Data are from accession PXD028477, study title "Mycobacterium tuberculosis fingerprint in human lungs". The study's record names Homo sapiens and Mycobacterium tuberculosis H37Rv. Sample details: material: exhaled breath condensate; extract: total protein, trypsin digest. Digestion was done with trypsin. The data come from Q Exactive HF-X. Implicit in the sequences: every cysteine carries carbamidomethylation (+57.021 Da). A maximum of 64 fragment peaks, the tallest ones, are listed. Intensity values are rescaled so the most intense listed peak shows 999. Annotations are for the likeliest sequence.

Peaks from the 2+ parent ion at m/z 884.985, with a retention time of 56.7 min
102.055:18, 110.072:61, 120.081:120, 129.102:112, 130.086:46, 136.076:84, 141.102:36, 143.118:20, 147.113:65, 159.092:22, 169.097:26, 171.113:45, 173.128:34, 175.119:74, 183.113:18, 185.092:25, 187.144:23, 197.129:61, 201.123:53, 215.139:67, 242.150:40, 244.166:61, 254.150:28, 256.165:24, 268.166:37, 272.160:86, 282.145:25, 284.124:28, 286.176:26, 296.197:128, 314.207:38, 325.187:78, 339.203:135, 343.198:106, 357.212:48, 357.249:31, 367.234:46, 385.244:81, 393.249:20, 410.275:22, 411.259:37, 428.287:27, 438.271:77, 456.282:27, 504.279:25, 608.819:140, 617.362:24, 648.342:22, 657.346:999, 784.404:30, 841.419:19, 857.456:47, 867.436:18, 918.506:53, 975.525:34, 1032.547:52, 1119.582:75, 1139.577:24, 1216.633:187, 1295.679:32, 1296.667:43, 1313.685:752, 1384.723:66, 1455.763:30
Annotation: 175.119 y1, 504.279 y4, 617.362 y5, 918.506 y8, 975.525 y9, 1032.547 y10, 1119.582 y11, 1216.633 y12, 608.819 y12++, 1313.685 y13, 657.346 y13++, 1384.723 y14, 1455.763 y15, 215.139 b2, 314.207 b3, 385.244 b4, 456.282 b5, 1295.679 y13-H2O, 1296.667 y13-NH3, 648.342 y13-H2O++, 197.129 b2-H2O, 296.197 b3-H2O, 367.234 b4-H2O, 438.271 b5-H2O, 187.144 a2, 357.249 a4, 428.287 a5, 141.102 internal AP-CO, 143.118 internal VA-CO, 169.097 internal AP, 171.113 internal VA, 173.128 internal TV-CO, 183.113 internal TV-H2O, 185.092 internal PS, 201.123 internal TV, 242.150 internal VAA, 254.150 internal TVA-H2O, 272.160 internal TVA, 282.145 internal PPS, 339.203 internal VAAP, 343.198 internal TVAA, 102.055 imm. E, 120.081 imm. F
Best match: LTVAAPPSGGPGFLSIER
Certainty: 99%
Calculated monoisotopic mass: 1767.9519 Da
Matched intensity: 82%